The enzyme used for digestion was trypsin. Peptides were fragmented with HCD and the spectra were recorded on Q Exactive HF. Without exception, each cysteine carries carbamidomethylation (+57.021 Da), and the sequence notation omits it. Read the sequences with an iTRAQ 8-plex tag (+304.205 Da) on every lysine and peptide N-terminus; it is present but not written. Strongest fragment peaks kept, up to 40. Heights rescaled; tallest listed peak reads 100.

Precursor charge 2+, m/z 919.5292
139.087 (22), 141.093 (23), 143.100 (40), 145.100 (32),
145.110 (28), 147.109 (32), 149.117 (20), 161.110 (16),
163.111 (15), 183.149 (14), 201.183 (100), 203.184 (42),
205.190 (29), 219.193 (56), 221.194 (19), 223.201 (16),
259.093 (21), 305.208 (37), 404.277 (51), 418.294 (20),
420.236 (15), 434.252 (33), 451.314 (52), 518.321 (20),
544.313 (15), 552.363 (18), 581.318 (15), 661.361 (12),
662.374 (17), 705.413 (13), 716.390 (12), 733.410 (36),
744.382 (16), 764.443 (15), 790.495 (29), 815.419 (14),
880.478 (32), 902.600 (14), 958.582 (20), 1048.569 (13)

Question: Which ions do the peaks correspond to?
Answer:
451.314 y1+ +K
790.495 y4+ +PIE
958.582 y6+ +PA
404.277 b1+ +V
518.321 b2+ +N
662.374 b4+ +SG
733.410 b5+ +A
880.478 b6+ +F
1048.569 b8+ +PA
716.390 b5-NH3+
705.413 a5+
305.208 cleaved tag

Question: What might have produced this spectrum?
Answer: VNSGAFPAPIEK - confident

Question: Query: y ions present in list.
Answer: y1, y4 and y6.

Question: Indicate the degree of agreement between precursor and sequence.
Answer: theoretical_mz=919.5352; error=-6.6 ppm.

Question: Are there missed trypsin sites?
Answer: Missed sites: 0.